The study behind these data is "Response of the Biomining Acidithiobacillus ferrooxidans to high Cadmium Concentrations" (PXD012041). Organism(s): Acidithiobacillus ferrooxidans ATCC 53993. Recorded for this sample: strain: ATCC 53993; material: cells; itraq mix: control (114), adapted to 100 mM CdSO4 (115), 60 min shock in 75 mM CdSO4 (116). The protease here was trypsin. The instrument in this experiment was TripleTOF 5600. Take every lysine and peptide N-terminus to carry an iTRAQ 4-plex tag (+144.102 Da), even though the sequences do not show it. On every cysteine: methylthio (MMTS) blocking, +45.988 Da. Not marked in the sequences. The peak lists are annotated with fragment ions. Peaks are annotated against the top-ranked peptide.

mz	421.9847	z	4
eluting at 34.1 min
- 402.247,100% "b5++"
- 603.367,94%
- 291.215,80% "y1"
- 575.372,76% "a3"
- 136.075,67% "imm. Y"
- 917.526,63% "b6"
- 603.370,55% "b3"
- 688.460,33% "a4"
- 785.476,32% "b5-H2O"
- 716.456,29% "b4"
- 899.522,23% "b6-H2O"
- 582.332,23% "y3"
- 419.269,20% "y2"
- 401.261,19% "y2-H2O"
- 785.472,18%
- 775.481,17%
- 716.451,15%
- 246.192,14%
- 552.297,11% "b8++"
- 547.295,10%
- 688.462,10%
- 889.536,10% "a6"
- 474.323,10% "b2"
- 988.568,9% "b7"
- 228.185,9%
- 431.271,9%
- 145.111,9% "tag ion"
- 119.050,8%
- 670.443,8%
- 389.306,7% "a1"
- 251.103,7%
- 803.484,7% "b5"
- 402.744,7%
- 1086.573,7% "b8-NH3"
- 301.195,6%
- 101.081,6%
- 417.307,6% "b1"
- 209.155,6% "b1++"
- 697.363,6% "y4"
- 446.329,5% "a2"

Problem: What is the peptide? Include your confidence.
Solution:
  KGELSNADYQK - near certain

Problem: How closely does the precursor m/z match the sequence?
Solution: The m/z calculates to 421.9862, so the error is -3.6 ppm.

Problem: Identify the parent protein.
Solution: 5-methyltetrahydropteroyltriglutamate--homocysteine methyltransferase (metE, B5ELU7), residues 478 to 488.

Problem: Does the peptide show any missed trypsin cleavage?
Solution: Count: 1. Location: after K1.